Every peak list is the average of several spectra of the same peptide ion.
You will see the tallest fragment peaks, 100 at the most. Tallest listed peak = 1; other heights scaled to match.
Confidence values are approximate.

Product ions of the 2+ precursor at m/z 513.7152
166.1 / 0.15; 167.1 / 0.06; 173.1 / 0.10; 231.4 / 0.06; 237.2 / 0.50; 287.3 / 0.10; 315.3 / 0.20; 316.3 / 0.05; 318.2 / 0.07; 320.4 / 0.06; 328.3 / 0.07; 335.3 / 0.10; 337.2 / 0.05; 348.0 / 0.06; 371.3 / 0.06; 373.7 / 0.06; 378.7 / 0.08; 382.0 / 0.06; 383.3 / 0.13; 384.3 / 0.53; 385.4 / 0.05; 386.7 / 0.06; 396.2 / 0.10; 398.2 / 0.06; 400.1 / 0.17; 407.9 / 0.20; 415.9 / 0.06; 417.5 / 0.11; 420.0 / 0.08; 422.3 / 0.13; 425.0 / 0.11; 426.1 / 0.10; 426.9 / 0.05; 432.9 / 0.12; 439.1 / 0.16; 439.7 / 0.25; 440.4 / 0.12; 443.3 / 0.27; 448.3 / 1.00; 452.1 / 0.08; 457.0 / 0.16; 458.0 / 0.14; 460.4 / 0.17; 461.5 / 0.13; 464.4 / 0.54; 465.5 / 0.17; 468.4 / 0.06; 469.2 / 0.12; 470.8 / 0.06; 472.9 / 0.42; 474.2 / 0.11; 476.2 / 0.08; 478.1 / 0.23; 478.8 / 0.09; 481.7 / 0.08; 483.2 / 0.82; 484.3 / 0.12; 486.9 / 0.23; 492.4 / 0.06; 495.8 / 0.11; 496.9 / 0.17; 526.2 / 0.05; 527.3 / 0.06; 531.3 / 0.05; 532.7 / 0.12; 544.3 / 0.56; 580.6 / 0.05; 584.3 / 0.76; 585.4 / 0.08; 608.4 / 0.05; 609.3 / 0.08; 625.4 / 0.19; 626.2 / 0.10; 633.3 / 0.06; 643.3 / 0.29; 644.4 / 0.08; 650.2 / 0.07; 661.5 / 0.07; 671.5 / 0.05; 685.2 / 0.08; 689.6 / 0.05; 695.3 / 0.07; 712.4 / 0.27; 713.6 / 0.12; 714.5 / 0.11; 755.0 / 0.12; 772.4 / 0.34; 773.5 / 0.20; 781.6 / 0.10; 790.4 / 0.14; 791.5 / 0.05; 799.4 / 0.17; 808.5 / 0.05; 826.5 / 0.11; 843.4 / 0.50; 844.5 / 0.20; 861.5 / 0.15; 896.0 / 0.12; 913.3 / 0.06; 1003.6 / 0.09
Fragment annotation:
166.1 → y1
237.2 → y2
384.3 → y3
483.2 → y4
584.3 → y5
712.4 → y6
799.4 → y7
315.3 → b3
443.3 → b4
544.3 → b5
643.3 → b6
790.4 → b7
861.5 → b8
695.3 → y6-NH3
527.3 → b5-NH3
625.4 → b6-H2O
772.4 → b7-H2O
843.4 → b8-H2O
385.4 → y3+i
484.3 → y4+i
585.4 → y5+i
644.4 → b6+i
713.6 → y6+i
773.5 → b7-H2O+i
791.5 → b7+i
Candidate: (ac)-ANSQTVM(ox)AM(ox), high, 99%
PTMs: acetylation on the N-terminus, oxidation on M7 and oxidation on M9
Bonds covered: 7 of 8
Species: Arabidopsis thaliana

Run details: The sample material stems from Arabidopsis thaliana. The method of fragmentation was CID. Fragment masses are of low resolution, good to about 0.5 m/z.